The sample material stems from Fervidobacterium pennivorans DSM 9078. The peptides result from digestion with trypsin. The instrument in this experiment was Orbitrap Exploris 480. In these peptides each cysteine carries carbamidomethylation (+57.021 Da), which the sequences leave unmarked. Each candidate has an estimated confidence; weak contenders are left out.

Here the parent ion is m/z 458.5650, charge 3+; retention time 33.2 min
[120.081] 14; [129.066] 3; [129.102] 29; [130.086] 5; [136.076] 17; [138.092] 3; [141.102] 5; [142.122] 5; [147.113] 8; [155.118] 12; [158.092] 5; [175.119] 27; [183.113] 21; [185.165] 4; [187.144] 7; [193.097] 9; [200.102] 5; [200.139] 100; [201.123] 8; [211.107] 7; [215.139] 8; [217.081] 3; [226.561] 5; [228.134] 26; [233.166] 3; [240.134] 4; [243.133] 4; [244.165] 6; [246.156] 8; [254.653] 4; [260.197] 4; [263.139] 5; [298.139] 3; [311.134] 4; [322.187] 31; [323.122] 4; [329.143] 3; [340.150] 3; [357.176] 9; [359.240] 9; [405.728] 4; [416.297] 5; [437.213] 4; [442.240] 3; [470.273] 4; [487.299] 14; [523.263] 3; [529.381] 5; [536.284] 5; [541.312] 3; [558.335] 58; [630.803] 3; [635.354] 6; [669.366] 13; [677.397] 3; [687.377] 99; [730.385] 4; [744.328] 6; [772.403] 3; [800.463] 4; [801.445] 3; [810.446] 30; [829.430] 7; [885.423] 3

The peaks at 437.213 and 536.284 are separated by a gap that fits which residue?
The step is 99.071; valine (V) has residue mass 99.068 and matches it.

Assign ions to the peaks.
y2 322.187, y1 175.119, immonium F 120.081, b2 215.139, y7 829.430, a2 187.144, y5 635.354, y1-NH3 158.092, y4 536.284, y3 437.213, y11^2+ 630.803, y6 772.403

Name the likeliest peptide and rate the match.
LTDSQGHVVDFR, probability 0.99
Likely also present: NLEAQLAR (2+), giving b2 228.134, y2 246.156, b3 357.176, y3 359.240, y4 487.299, y5 558.335, y6 687.377, y7 800.463